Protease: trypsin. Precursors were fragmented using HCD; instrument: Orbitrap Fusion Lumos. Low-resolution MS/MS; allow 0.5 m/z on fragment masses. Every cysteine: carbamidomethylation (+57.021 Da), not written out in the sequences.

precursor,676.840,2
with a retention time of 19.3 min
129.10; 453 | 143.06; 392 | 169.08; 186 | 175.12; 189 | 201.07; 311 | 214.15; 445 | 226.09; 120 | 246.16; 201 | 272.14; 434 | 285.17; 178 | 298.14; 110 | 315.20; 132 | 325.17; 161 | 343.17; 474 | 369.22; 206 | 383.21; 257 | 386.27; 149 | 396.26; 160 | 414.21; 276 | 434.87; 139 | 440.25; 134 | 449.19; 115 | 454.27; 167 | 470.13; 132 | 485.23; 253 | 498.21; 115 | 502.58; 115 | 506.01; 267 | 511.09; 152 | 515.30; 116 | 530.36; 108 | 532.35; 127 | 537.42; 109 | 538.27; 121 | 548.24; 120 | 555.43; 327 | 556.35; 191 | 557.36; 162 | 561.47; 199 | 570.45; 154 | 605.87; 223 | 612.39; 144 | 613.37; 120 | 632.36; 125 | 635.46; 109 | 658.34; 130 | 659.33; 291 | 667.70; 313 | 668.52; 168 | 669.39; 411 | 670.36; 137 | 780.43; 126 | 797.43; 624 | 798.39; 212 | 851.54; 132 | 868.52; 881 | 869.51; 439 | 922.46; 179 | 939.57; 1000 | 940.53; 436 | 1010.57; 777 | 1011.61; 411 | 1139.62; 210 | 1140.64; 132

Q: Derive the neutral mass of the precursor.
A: 1351.665 Da = 2 × (m/z − 1.00728).

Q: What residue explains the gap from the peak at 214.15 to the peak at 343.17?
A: The difference is 129.02, which corresponds to glutamate (E), residue mass 129.04.

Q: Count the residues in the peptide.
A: 14 residues.

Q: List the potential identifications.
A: AAAEAAAQNTAHAR
Match probability: 0.99

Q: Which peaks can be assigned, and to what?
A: 143.06 [b2], 175.12 [y1], 214.15 [b3], 246.16 [y2], 315.20 [a4], 325.17 [b4-H2O], 343.17 [b4], 383.21 [y3], 386.27 [a5], 396.26 [b5-H2O], 414.21 [b5], 434.87 [y8(2+)], 454.27 [y4], 485.23 [b6], 506.01 [y10(2+)], 538.27 [b7-H2O or y5-NH3], 555.43 [y5], 570.45 [y11(2+)], 605.87 [y12(2+)], 667.70 [precursor-H2O(2+)], 669.39 [y6], 670.36 [y6 M+1], 780.43 [b9-H2O or y7-NH3], 797.43 [y7], 868.52 [y8], 869.51 [y8 M+1], 922.46 [y9-NH3], 939.57 [y9], 940.53 [y9 M+1], 1010.57 [y10], 1011.61 [y10 M+1], 1139.62 [y11], 1140.64 [y11 M+1]

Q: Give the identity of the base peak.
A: The ion y9 gives the peak at m/z 939.57; it corresponds to the last 9 residues (AAQNTAHAR), charge 1+.

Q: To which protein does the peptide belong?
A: Uncharacterized protein (Tb08.11J15.490, Q57YM4), residues 79 to 92.